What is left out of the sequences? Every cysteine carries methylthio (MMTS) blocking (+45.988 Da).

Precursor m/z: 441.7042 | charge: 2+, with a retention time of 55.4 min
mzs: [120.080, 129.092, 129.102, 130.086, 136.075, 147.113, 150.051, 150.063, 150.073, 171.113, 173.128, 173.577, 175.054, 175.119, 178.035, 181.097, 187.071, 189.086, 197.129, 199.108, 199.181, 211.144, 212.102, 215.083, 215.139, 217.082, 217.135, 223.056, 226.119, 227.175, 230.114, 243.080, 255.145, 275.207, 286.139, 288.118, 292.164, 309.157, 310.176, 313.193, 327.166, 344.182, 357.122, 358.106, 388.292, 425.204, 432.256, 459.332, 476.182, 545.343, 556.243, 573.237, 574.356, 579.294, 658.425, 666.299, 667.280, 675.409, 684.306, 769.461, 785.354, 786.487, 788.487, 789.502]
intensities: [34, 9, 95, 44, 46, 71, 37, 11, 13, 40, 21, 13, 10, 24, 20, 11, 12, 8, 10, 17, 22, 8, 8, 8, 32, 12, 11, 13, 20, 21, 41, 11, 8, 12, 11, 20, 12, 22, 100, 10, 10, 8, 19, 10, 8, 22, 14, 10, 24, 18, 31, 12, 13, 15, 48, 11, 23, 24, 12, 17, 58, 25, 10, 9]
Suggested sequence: PTQMDYK [almost certain]
Modifications: none
Elemental formula: C38H59N9O13S
Calculated mass: 881.3953 Da
Error: -1.6 ppm
Bond coverage: 6 of 6
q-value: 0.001
Source protein: Signal peptidase complex subunit 1 (Spcs1, Q9D958)
Residues: 68-74
Protein's organism: Mus musculus
Neutral mass: 881.394 Da
Annotation:
y1-H2O: 129.10
y1-NH3: 130.09
immonium Y: 136.08
y1: 147.11
a2: 171.11
b2-H2O: 181.10
b2: 199.11
y2-H2O: 292.16
b3-H2O: 309.16
y2: 310.18
b3: 327.17
y3: 425.20
int TQMD: 476.18
y4: 556.24
b5: 573.24
y5-H2O: 666.30
y5-NH3: 667.28
y5: 684.31
y6: 785.35

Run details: Source species: Mus musculus. The study compares the lacrimal gland proteome of a mouse model of Sjögren's disease and aqueous-deficient dry eye with wild-type control mice. Lacrimal glands from 38-week-old male NOD-derived NOR/LtJ mice and age- and sex-matched BALB/c controls were analysed by label-free quantitative proteomics. The sample: material: lacrimal gland; strain: BALB/c; health: healthy control; time: 38 weeks of age; extract: urea lysate, S-Trap tryptic digest. Digestion of the proteins employed trypsin. Tandem mass spectra were obtained on Orbitrap Fusion ETD by means of HCD fragmentation.